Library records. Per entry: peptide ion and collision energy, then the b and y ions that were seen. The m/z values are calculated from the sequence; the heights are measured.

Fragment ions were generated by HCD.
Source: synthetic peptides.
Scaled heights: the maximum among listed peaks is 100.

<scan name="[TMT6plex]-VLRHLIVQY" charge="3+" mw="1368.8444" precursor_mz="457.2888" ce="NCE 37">
<mzs>182.081 299.716 310.140 329.239 368.245 424.787 442.323 481.329 530.863 594.893 598.424 735.483 848.567 961.651 1060.719</mzs>
<intensities>22 7 1 3 34 100 3 92 25 9 11 5 10 6 2</intensities>
<ann>"y1" "b3²⁺" "y2" "b1" "b4²⁺" "b5²⁺" "b2" "b6²⁺" "b7²⁺" "b8²⁺" "b3" "b4" "b5" "b6" "b7"</ann>
</scan>

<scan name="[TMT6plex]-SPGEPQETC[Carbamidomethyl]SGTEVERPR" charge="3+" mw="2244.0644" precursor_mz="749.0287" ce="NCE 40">
<mzs>175.119 214.640 272.172 279.161 317.202 328.696 393.217 428.273 443.741 471.276 515.767 557.315 595.783 600.319 646.307 656.384 697.372 710.828 774.857 785.426 823.384 825.430 886.474 916.416 943.496 954.473 964.942 987.457 1030.528 1035.984 1055.521 1190.558 1291.606</mzs>
<intensities>9 12 19 1 30 6 1 7 2 12 3 2 4 100 10 5 4 2 1 2 24 12 2 2 6 8 15 1 6 4 3 5 3</intensities>
<ann>"y1" "y3²⁺" "y2" "y4²⁺" "b1" "y5²⁺" "y6²⁺" "y3" "y7²⁺" "b3" "y9²⁺" "y4" "y10²⁺" "b4" "y11²⁺" "y5" "b5" "y12²⁺" "y13²⁺" "y6" "y14²⁺" "b6" "y7" "y16²⁺" "y8" "b7" "y17²⁺" "b16²⁺" "y9" "b17²⁺" "b8" "y10" "y11"</ann>
</scan>

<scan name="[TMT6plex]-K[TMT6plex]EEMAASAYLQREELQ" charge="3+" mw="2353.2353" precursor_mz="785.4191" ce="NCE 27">
<mzs>147.076 260.160 294.218 358.739 389.203 423.260 488.781 518.246 524.299 539.780 559.818 587.428 603.334 638.852 674.347 720.384 776.926 802.405 840.955 915.489 919.006 976.554 983.527 1048.048 1078.553 1104.590 1118.628 1149.590 1236.622 1307.659 1378.696 1509.737</mzs>
<intensities>78 37 6 27 3 55 46 3 72 3 97 1 81 100 19 90 63 30 22 33 7 3 9 33 33 57 3 18 19 13 10 4</intensities>
<ann>"y1" "y2" "b1²⁺" "b2²⁺" "y3" "b3²⁺" "b4²⁺" "y4" "b5²⁺" "y8²⁺" "b6²⁺" "b1" "b7²⁺" "b8²⁺" "y5" "b9²⁺" "b10²⁺" "y6" "b11²⁺" "y7" "b12²⁺" "b4" "b13²⁺" "b14²⁺" "y8" "b15²⁺" "b6" "y9" "y10" "y11" "y12" "y13"</ann>
</scan>

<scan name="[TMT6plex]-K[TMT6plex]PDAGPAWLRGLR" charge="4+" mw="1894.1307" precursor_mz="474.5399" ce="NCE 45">
<mzs>175.119 251.166 288.203 294.218 307.708 345.224 400.258 435.776 464.287 484.793 512.813 513.304 548.332 548.822 587.428 606.336 614.410 641.371 654.862 799.508 800.489 871.526 927.566 1096.637 1308.717</mzs>
<intensities>100 2 6 19 3 23 89 24 77 8 18 16 20 55 8 7 3 7 14 4 4 3 7 4 4</intensities>
<ann>"y1" "y4²⁺" "y2" "b1²⁺" "y5²⁺" "y3" "b3²⁺" "b4²⁺" "b5²⁺" "y8²⁺" "b6²⁺" "y9²⁺" "b7²⁺" "y10²⁺" "b1" "y11²⁺" "y5" "b8²⁺" "y12²⁺" "b3" "y6" "y7" "b5" "y10" "y12"</ann>
</scan>

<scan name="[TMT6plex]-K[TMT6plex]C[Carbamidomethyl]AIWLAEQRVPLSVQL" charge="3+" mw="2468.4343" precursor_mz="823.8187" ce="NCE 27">
<mzs>260.160 409.752 466.294 559.345 615.875 651.394 656.398 715.915 779.944 857.995 907.529 1012.598 1039.626 1056.114 1105.648 1168.668 1169.677 1239.706</mzs>
<intensities>40 10 50 50 60 30 40 30 10 20 80 30 10 40 100 10 10 20</intensities>
<ann>"y2" "b3²⁺" "b4²⁺" "y5" "b6²⁺" "b7²⁺" "y6" "b8²⁺" "b9²⁺" "b10²⁺" "b11²⁺" "b13²⁺" "y9" "b14²⁺" "b15²⁺" "y10" "b16²⁺" "y11"</ann>
</scan>

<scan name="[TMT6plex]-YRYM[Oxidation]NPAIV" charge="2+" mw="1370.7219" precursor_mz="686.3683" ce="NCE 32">
<mzs>118.086 231.170 393.234 399.260 430.220 487.242 535.768 549.335 571.287 627.829 973.476 1141.566</mzs>
<intensities>1 10 1 6 2 14 15 2 100 63 4 7</intensities>
<ann>"y1" "y2" "b1" "y4" "b4²⁺" "b5²⁺" "b6²⁺" "b2" "b7²⁺" "b8²⁺" "b5" "b7"</ann>
</scan>

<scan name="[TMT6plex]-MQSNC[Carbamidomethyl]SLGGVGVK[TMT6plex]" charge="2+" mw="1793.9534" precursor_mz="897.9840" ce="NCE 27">
<mzs>361.211 376.276 475.344 489.269 532.366 576.301 631.434 688.456 690.344 717.882 745.477 850.375 858.561 937.407 945.593 1050.491 1105.624 1107.512 1164.534 1219.667 1263.602 1306.699 1320.624 1419.692 1434.757</mzs>
<intensities>48 100 16 41 81 19 14 21 21 2 60 19 20 24 22 32 15 18 20 12 36 25 16 30 21</intensities>
<ann>"b1" "y1" "y2" "b2" "y3" "b3" "y4" "y5" "b4" "y12²⁺" "y6" "b5" "y7" "b6" "y8" "b7" "y9" "b8" "b9" "y10" "b10" "y11" "b11" "b12" "y12"</ann>
</scan>

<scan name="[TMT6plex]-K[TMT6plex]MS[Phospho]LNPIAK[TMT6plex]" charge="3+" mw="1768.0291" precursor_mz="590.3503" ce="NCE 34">
<mzs>294.218 329.228 359.738 376.276 386.250 443.237 447.313 526.291 556.801 560.397 587.428 605.327 657.450 661.869 697.388 718.469 771.493 884.577 1112.594</mzs>
<intensities>10 22 14 28 2 5 67 1 80 16 4 6 100 6 2 2 14 9 2</intensities>
<ann>"b1²⁺" "y4²⁺" "b2²⁺" "y1" "y5²⁺" "b3²⁺" "y2" "y7²⁺" "b5²⁺" "y3" "b1" "b6²⁺" "y4" "b7²⁺" "b8²⁺" "b2" "y5" "y6" "b5"</ann>
</scan>

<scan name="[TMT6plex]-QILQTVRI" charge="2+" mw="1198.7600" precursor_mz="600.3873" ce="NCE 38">
<mzs>132.102 288.203 358.229 387.271 471.313 488.319 534.840 584.397 616.378 712.456 729.462 813.503 842.546 912.572</mzs>
<intensities>8 15 100 15 87 15 71 84 38 73 59 66 53 28</intensities>
<ann>"y1" "y2" "b1" "y3" "b2" "y4" "b7²⁺" "b3" "y5" "b4" "y6" "b5" "y7" "b6"</ann>
</scan>